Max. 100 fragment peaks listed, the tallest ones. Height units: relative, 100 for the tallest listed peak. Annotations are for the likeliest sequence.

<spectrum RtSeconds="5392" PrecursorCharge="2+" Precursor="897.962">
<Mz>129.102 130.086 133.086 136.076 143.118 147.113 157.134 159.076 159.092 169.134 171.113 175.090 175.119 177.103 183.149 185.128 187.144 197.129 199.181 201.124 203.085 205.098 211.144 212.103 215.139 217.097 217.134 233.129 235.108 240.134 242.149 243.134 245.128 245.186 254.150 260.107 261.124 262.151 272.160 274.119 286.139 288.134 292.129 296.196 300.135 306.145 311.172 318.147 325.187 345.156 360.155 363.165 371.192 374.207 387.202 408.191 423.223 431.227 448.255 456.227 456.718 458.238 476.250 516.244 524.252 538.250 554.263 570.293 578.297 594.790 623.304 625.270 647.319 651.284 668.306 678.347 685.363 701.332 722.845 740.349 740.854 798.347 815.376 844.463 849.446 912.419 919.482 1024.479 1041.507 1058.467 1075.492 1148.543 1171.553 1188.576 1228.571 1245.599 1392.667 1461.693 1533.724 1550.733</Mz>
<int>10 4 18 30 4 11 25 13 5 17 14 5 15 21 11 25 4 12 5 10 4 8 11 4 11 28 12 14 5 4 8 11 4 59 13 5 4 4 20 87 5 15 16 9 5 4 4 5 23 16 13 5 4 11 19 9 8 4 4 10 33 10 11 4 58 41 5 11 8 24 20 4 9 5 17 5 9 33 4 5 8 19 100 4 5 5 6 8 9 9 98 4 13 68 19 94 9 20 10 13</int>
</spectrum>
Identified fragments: {"245.186": "y2 +LL", "245.128": "b2 +PF", "360.155": "b3 +D", "570.293": "b5 +PL", "701.332": "b6 +M", "815.376": "b7 +N", "1075.492": "b9 +PY", "1188.576": "b10 +L", "1245.599": "b11 +G", "1392.667": "b12 +F", "1550.733": "b14 +SA", "798.347": "b7-NH3", "1058.467": "b9-NH3", "1171.553": "b10-NH3", "1228.571": "b11-NH3", "1461.693": "b13-H2O", "217.134": "a2", "254.150": "SAL-H2O internal", "272.160": "SAL internal", "274.119": "GFS-H2O internal", "288.134": "FSA-H2O internal", "292.129": "GFS internal", "306.145": "FSA internal", "363.165": "GFSA internal", "374.207": "PYL internal", "431.227": "PYLG internal", "456.227": "PLMN internal", "578.297": "PYLGF internal", "136.076": "Imm-Y"}
Plausible peptides:
- PFDPLMNPYLGFSALL (prob. 55%)
- FPDPLMNPYLGFSALL (prob. 20%)

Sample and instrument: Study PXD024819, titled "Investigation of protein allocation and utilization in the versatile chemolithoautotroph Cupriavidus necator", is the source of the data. The specimen is from Cupriavidus necator H16. Conditions of this sample: strain: H16 (DSM 428); genome: GCA_000009285.2; material: whole cells; setting: chemostat steady state; medium: minimal medium, ammonium limitation (fructose carbon source); dilution rate: 0.20 per hour. Digest: trypsin. The fragmentation method was HCD, and the measurements were made on Q Exactive HF.